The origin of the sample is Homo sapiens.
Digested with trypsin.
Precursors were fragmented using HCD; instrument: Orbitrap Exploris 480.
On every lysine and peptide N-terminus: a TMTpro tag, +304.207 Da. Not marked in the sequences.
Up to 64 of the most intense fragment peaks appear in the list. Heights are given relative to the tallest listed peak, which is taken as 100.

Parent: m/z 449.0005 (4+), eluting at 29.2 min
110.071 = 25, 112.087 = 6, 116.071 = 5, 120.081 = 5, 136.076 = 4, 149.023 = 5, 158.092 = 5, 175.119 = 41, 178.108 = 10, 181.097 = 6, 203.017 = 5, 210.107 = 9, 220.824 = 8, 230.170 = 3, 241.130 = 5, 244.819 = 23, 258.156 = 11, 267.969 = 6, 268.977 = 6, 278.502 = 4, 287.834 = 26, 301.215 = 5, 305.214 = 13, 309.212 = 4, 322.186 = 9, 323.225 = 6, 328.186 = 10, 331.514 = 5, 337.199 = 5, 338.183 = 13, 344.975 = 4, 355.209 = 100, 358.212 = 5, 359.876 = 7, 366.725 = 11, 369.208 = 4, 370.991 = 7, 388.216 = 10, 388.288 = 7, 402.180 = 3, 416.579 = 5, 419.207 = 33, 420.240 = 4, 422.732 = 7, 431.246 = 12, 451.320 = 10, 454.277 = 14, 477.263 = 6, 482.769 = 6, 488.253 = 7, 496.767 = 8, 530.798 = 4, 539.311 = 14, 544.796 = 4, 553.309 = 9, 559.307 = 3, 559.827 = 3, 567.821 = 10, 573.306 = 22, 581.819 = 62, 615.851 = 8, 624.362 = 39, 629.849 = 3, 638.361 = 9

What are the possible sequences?
RRDEMLGLVPM(+15.99)R, 99%

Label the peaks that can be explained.
Imm-R-17 at 112.087, y1-17 at 158.092, y1 at 175.119, y3-64^2 at 178.108, y3^2 at 210.107, b3^3 at 244.819, y2-64 at 258.156, b4^3 at 287.834, intact tag at 305.214, b2^2 at 309.212, b5^3 at 331.514, y3-64 at 355.209, b3-17^2 at 358.212, b3^2 at 366.725, b6^3 at 369.208, b7^3 at 388.216, y3-17 at 402.180, y3 at 419.207, b4-17^2 at 422.732, b4^2 at 431.246, y4-64 at 454.277, b5-17^2 at 488.253, b5^2 at 496.767, b6-17^2 at 544.796, b6^2 at 553.309, b7-17^2 at 573.306, b7^2 at 581.819, b8-17^2 at 629.849, b8^2 at 638.361

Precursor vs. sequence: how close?
m/z calculated: 449.0016. Resulting error: -2.4 ppm.

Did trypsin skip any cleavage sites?
It contains 2, located after R1 and R2.

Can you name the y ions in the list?
y1 and y3.

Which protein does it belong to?
DNA repair protein RAD50 (RAD50, Q92878), residues 725 to 736.